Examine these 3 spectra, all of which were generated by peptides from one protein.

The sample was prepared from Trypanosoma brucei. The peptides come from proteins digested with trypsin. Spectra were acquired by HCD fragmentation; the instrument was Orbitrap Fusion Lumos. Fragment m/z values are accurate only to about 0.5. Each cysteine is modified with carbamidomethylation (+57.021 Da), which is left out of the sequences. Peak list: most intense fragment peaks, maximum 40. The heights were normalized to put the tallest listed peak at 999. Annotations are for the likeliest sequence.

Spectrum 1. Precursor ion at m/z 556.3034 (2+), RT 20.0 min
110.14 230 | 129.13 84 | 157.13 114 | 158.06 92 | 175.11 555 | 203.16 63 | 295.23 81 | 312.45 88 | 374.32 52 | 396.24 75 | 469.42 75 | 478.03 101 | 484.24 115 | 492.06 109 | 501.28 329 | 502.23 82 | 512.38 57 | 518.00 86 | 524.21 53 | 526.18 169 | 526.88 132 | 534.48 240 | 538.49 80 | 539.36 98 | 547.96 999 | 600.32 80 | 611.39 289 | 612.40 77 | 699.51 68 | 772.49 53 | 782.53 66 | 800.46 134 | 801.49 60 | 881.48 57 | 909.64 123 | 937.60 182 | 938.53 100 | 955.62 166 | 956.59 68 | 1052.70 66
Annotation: 110.14 H immonium, 129.13 a(1), 157.13 y(1)-18, 175.11 y(1), 295.23 y(2)-17, 396.24 y(3)-17, 484.24 b(5)-17, 501.28 b(5), 502.23 b(5)+i, 512.38 y(4), 600.32 b(6), 611.39 y(5), 612.40 y(5)+i, 699.51 b(7), 772.49 a(8), 782.53 b(8)-18, 800.46 b(8), 801.49 b(8)+i, 881.48 y(8)-17, 937.60 b(9), 955.62 y(9), 956.59 y(9)+i
Likeliest peptide: RGATDVVTHR
Probability correct: 0.99
Also possible: none found

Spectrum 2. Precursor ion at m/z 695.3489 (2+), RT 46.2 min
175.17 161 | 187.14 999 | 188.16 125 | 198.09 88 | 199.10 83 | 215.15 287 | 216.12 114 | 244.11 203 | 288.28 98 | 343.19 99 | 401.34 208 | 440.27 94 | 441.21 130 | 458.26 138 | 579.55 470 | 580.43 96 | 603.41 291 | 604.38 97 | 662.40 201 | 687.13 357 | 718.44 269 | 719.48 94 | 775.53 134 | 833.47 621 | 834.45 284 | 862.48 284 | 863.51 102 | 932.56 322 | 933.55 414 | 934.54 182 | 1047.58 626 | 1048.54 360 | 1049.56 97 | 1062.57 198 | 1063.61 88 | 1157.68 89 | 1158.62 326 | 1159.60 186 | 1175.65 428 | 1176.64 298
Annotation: 175.17 y(1), 187.14 a(2), 215.15 b(2), 288.28 y(2), 343.19 b(3), 401.34 y(3), 440.27 b(4)-18, 441.21 b(4)-17, 458.26 b(4), 579.55 y(10)-18^2, 603.41 y(5), 604.38 y(5)+i, 718.44 y(6), 719.48 y(6)+i, 833.47 y(7), 834.45 y(7)+i, 932.56 y(8), 1047.58 y(9), 1048.54 y(9)+i, 1157.68 y(10)-18, 1158.62 y(10)-17, 1159.60 y(10)-17+i, 1175.65 y(10), 1176.64 y(10)+i
Likeliest peptide: TLQDVDDSDILR
Probability correct: 0.99
Also possible: none found

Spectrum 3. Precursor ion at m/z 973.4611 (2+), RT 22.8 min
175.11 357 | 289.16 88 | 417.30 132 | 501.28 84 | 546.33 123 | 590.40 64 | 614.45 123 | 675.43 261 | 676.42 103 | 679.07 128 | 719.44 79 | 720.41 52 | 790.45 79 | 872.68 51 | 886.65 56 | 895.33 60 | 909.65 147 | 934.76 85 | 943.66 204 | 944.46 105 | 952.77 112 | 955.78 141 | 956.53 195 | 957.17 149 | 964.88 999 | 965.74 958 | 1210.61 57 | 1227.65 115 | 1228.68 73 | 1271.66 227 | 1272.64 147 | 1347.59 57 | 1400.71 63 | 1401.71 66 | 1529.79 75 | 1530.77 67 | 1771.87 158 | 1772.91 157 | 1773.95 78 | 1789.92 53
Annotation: 175.11 y(1), 417.30 y(3), 546.33 y(4), 590.40 b(5), 614.45 y(10)^2, 675.43 y(5), 676.42 y(5)+i, 679.07 y(11)^2, 719.44 b(6), 790.45 y(6), 886.65 b(15)^2, 895.33 b(8)-18, 909.65 y(15)^2, 964.88 prec-18^2, 1210.61 y(10)-17, 1227.65 y(10), 1228.68 y(10)+i, 1271.66 b(11), 1272.64 b(11)+i, 1400.71 b(12), 1401.71 b(12)+i, 1529.79 b(13), 1530.77 b(13)+i, 1771.87 b(15), 1772.91 b(15)+i
Likeliest peptide: KGQFEEGHSRDEELER
Probability correct: 0.99
Also possible: none found

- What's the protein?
  Enoyl-CoA hydratase/isomerase domain-containing protein (Tb11.01.1910, Q383R4).

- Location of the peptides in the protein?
  RGATDVVTHR (642-651), TLQDVDDSDILR (917-928), KGQFEEGHSRDEELER (1139-1154).

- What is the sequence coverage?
  They cover 38 of 1211 residues (3%).